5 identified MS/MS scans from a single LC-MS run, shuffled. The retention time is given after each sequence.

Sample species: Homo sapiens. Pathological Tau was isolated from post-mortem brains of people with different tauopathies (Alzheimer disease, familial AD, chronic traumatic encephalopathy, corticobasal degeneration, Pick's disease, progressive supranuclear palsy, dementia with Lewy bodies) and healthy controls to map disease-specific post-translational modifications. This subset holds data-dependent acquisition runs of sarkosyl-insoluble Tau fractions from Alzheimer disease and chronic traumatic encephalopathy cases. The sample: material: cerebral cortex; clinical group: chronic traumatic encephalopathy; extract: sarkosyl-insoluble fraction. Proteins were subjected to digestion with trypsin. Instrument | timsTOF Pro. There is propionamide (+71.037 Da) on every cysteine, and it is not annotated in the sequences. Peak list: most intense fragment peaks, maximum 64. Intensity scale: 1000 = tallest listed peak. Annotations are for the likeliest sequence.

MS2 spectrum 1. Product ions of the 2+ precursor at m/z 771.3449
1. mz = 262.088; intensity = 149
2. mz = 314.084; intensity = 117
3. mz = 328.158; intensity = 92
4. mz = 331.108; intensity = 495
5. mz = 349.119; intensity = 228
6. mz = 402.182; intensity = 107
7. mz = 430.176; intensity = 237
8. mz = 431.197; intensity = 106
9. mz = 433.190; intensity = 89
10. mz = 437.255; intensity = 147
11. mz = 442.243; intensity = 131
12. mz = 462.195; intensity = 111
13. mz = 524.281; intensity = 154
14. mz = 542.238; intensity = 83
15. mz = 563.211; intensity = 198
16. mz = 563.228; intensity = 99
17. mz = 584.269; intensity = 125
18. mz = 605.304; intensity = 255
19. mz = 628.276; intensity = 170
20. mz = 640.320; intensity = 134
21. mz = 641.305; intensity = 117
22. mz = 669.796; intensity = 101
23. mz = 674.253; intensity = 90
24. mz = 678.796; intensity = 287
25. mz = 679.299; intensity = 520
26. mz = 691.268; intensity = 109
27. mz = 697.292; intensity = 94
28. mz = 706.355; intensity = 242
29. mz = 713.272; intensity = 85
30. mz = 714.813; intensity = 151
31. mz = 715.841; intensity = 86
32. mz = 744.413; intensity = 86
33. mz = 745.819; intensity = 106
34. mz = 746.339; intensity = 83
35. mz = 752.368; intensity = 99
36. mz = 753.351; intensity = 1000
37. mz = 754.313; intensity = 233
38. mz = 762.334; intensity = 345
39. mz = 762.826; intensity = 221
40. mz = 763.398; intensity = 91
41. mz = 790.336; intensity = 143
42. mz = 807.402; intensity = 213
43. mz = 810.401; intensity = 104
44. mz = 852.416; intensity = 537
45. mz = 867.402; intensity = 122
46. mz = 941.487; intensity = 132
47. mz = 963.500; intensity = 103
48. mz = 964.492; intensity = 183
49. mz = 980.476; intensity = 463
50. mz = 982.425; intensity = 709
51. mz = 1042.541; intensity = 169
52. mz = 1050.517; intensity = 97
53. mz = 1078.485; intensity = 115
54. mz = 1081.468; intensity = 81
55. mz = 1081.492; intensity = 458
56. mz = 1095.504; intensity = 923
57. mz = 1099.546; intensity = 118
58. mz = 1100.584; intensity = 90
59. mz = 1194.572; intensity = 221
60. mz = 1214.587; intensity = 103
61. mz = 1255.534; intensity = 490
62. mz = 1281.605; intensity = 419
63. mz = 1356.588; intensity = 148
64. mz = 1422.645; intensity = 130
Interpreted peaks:
- y4, 442.243
- y5 +Y, 605.304
- y6 +F, 752.368
- y7 +D, 867.402
- y8 +D, 982.425
- y9 +V, 1081.492
- y10 +C, 1255.534
- y10^2, 628.276
- y11 +T, 1356.588
- y11^2, 678.796
- y11-18^2, 669.796
- b5-18, 542.238
- precursor-18^2, 762.334
- precursor-17^2, 762.826
- int(DFYH), 563.228
Best hit: NATCVDDFYHGTK (confidence 99%)
RT: 32.7 min

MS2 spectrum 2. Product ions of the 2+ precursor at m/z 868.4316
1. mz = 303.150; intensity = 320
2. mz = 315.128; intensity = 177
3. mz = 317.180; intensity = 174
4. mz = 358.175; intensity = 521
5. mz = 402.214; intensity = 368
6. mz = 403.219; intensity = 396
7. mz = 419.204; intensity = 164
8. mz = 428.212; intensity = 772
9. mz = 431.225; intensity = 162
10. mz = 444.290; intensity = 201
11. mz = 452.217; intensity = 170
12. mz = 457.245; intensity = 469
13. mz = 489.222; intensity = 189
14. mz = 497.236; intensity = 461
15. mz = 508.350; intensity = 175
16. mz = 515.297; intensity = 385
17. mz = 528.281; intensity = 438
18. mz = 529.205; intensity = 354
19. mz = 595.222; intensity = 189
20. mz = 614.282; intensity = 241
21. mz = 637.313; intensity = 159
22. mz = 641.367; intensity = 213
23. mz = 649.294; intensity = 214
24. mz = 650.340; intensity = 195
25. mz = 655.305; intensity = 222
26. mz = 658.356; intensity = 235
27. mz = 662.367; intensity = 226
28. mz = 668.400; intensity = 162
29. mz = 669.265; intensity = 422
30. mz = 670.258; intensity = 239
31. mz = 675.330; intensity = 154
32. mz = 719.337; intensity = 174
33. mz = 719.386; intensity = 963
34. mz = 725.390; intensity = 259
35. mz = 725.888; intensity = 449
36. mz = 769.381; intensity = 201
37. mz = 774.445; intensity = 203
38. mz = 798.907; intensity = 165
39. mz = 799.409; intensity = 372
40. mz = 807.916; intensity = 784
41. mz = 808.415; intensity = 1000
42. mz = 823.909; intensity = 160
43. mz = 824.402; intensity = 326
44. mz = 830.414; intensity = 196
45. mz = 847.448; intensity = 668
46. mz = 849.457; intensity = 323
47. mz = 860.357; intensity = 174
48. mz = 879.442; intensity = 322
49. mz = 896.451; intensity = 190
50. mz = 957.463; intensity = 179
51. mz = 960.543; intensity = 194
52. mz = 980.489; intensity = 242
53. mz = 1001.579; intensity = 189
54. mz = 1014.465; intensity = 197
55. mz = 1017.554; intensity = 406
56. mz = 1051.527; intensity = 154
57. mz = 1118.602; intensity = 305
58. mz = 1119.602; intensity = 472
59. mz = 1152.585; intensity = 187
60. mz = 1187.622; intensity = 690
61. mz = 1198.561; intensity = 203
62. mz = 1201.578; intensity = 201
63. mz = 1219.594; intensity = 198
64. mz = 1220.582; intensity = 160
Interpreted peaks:
- y3 +VFH, 402.214
- y4 +L, 515.297
- y5 +F, 662.367
- y6 +G, 719.386
- y7 +Q, 847.448
- y9 +GL, 1017.554
- y10 +T, 1118.602
- y7-17, 830.414
Best hit: LSDQCTGLQGFLVFH (confidence 99%)
RT: 85.0 min

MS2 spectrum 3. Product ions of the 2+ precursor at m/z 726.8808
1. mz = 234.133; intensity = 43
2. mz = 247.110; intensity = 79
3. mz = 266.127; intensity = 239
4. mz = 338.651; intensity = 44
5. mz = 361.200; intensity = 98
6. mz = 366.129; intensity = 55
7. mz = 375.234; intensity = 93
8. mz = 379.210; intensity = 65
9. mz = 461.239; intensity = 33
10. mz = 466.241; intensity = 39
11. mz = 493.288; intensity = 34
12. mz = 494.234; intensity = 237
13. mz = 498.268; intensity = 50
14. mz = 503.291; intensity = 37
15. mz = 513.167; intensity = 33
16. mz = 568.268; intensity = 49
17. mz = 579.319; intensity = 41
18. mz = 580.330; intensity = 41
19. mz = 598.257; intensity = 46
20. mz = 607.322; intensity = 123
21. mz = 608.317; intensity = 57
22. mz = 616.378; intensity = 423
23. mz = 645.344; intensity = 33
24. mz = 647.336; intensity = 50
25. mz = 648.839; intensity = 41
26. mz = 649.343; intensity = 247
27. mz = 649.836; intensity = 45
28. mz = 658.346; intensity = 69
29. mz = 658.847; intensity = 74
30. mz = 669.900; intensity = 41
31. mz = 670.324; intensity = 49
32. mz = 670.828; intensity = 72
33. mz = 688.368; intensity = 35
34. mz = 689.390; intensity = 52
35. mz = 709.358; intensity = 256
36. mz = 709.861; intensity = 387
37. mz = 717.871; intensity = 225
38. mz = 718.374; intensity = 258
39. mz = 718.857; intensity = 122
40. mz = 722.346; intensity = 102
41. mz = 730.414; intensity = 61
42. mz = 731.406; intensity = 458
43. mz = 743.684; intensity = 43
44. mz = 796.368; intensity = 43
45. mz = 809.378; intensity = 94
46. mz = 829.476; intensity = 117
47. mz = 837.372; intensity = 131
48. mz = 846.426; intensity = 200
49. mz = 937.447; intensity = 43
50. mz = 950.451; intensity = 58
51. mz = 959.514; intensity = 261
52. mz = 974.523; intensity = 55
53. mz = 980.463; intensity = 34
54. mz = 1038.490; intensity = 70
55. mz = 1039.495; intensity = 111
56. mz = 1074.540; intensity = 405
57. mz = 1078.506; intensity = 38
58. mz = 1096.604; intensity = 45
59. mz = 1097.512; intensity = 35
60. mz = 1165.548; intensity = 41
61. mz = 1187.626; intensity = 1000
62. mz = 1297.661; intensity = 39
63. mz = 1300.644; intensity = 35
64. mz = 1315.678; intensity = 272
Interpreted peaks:
- y3 +SIR, 375.234
- y4 +Q, 503.291
- y5 +L, 616.378
- y6 +D, 731.406
- y7 +D, 846.426
- y8 +I, 959.514
- y9 +D, 1074.540
- y10 +L, 1187.626
- y11 +Q, 1315.678
- y11^2, 658.346
- b2 +HQ, 266.127
- b3 +L, 379.210
- b4 +D, 494.234
- b5 +I, 607.322
- b6 +D, 722.346
- b7 +D, 837.372
- b8 +L, 950.451
- b9 +Q, 1078.506
- b10 +S, 1165.548
- y11-18, 1297.661
- y11-18^2, 649.343
- y11-17^2, 649.836
- b3-18, 361.200
- a4, 466.241
- a7, 809.378
- precursor-18^2, 717.871
- y11^2 13C, 658.847
- precursor-18^2 13C, 718.374
Best hit: HQLDIDDLQSIR (confidence 99%)
RT: 54.5 min

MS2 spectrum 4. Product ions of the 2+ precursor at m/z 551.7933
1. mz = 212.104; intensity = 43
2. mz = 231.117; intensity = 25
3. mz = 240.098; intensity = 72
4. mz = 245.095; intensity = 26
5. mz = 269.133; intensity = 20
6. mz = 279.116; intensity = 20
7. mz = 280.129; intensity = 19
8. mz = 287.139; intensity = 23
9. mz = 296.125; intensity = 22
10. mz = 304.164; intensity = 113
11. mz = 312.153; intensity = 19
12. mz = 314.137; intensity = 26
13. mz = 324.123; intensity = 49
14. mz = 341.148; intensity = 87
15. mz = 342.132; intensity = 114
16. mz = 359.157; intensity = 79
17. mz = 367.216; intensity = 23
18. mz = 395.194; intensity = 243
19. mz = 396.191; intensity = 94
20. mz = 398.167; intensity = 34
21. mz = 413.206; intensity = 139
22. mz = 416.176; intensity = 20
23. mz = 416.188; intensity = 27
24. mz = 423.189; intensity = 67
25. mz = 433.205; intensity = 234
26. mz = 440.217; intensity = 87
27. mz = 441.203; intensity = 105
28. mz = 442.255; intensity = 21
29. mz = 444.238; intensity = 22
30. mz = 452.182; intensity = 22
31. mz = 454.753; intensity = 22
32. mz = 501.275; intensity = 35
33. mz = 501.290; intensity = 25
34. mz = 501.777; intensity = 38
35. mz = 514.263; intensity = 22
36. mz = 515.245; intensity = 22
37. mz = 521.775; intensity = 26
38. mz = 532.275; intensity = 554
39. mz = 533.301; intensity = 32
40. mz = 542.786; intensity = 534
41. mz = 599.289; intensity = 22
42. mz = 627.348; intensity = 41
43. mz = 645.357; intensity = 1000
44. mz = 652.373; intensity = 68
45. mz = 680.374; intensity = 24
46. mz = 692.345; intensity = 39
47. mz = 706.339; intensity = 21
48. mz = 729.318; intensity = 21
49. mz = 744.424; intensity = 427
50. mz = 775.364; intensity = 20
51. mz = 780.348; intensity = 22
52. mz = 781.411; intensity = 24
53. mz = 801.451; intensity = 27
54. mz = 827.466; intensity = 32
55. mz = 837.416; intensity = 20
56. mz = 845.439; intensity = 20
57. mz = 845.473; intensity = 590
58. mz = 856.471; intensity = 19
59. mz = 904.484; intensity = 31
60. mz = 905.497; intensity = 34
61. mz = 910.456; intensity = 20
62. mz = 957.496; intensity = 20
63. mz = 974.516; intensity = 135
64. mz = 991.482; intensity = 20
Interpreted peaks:
- y2 +ER, 304.164
- y3 +E, 433.205
- y4 +V, 532.275
- y5 +L, 645.357
- y6 +V, 744.424
- y7 +T, 845.473
- y8 +E, 974.516
- b3 +QET, 359.157
- y2-17, 287.139
- y3-17, 416.176
- y4-18, 514.263
- y4-17, 515.245
- y5-18, 627.348
- y7-18, 827.466
- y8-17, 957.496
- b2-18, 240.098
- b3-18, 341.148
- b3-17, 342.132
- b4-18, 440.217
- b4-17, 441.203
- b6-18, 652.373
- b7-18, 781.411
- b8-18, 910.456
- precursor-18^2, 542.786
Best hit: QETVLVEER (confidence 99%)
RT: 39.9 min

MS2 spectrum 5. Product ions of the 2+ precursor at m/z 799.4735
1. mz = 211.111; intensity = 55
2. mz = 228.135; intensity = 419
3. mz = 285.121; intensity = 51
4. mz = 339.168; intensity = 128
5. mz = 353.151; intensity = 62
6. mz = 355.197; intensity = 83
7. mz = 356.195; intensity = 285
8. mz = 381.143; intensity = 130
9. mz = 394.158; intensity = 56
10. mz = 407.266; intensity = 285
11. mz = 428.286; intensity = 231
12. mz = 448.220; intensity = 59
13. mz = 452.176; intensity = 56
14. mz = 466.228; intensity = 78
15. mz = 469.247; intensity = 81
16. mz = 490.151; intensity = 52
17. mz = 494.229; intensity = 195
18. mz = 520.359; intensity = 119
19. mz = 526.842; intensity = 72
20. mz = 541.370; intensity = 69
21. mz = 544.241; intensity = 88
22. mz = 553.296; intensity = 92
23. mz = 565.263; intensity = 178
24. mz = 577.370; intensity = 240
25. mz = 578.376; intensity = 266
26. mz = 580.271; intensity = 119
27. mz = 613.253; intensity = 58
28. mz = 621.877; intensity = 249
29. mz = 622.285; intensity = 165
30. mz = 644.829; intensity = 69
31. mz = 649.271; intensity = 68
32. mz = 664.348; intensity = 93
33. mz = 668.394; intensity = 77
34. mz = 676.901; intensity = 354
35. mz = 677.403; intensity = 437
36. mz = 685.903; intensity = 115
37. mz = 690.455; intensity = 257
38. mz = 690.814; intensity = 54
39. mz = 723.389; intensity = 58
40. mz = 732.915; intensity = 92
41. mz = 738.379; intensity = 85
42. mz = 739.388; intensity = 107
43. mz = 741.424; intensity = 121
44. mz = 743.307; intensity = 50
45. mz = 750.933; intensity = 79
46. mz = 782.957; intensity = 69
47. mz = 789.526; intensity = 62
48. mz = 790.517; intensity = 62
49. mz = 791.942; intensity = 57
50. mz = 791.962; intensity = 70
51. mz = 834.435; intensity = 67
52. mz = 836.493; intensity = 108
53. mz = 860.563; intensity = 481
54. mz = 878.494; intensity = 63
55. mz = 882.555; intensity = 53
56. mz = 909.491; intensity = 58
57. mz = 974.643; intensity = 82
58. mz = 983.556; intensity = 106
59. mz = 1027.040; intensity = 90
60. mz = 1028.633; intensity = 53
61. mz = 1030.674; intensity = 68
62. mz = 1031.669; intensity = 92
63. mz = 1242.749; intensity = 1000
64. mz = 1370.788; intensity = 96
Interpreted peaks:
- y3 +FLK, 407.266
- y5 +GI, 577.370
- y6 +L, 690.455
- y7 +V, 789.526
- y8 +A, 860.563
- y10 +GL, 1030.674
- y12 +PD, 1242.749
- y12^2, 621.877
- y13 +Q, 1370.788
- y13^2, 685.903
- b2 +VQ, 228.135
- b3 +Q, 356.195
- b7, 738.379
- y13-18^2, 676.901
- y13-17^2, 677.403
- y14-17^2, 741.424
- b2-17, 211.111
- b3-17, 339.168
- int(PDGLAV), 553.296
Best hit: VQQPDGLAVLGIFLK (confidence 99%)
RT: 99.8 min